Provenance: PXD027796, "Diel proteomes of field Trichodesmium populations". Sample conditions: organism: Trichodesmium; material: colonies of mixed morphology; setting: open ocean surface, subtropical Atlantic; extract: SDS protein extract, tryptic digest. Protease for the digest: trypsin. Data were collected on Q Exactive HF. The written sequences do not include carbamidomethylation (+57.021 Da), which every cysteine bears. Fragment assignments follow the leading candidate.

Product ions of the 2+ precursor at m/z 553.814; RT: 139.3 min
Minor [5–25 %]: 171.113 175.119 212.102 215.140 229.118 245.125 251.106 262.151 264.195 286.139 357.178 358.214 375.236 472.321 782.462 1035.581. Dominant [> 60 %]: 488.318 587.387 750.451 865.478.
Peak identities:
171.113 → internal GL
175.119 → y1
229.118 → internal LD
245.125 → y2-NH3
262.151 → y2
286.139 → internal GLD
357.178 → b4
375.236 → y3
488.318 → y4
587.387 → y5
750.451 → y6
865.478 → y7
1035.581 → y9
Putative peptide: AGLDYVILSR
Confidence: confident
Mods: none | Calculated monoisotopic mass: 1105.6132 Da | Intensity explained: 86% | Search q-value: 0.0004 | Stretches of unproven order: G2-L3